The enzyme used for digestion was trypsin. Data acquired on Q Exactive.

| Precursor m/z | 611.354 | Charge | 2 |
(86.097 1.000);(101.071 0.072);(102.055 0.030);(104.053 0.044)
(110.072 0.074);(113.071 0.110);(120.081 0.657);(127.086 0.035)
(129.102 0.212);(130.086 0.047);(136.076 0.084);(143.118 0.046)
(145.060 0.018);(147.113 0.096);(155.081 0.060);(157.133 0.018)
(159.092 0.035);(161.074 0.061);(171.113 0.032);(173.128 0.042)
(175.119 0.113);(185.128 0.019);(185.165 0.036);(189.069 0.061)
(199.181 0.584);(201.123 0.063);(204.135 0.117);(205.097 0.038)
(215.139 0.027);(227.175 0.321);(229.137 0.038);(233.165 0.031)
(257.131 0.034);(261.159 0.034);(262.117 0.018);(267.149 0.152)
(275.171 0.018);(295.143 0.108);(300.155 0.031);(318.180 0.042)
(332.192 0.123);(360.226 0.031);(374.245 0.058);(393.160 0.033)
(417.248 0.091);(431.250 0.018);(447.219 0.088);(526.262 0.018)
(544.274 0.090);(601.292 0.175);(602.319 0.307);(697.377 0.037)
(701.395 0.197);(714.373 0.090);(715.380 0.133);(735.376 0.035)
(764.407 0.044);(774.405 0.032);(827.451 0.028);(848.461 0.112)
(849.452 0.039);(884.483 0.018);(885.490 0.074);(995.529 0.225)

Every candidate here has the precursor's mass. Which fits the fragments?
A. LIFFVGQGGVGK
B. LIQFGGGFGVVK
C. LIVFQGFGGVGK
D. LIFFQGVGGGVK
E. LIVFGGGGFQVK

LIFFVGQGGVGK, choice A.

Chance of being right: 99%
Annotation:
mz,ion
86.097,imm(L/I)
101.071,imm(Q)
120.081,imm(F)
129.102,y1-H2O
130.086,y1-NH3
147.113,y1
199.181,a2
204.135,y2
227.175,b2
233.165,int IF-CO
261.159,int IF
267.149,int FF-CO
295.143,int FF
360.226,y4
374.245,b3
417.248,y5
602.319,y7
701.395,y8
848.461,y9
995.529,y10